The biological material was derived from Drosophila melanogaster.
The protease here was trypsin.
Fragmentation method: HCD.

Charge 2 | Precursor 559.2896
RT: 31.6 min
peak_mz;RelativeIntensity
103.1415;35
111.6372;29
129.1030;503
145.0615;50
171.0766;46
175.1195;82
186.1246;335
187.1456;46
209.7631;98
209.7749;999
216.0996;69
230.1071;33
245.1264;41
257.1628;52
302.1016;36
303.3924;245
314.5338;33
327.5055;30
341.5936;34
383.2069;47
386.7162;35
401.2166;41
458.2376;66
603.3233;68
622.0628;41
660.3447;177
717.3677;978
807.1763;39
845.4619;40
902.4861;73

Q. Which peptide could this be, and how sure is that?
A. SGAGKGGGGGGSIR
Est. probability: 0.99

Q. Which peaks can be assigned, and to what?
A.
145.0615,b2
175.1195,y1
216.0996,b3
257.1628,int(AGK)
383.2069,b5-H2O
401.2166,b5
458.2376,b6
603.3233,y7
660.3447,y8
717.3677,y9
845.4619,y10
902.4861,y11

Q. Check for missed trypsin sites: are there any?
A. 1, located after K5.

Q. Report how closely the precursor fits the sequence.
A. m/z calculated: 559.2891. Resulting error: +1.0 ppm.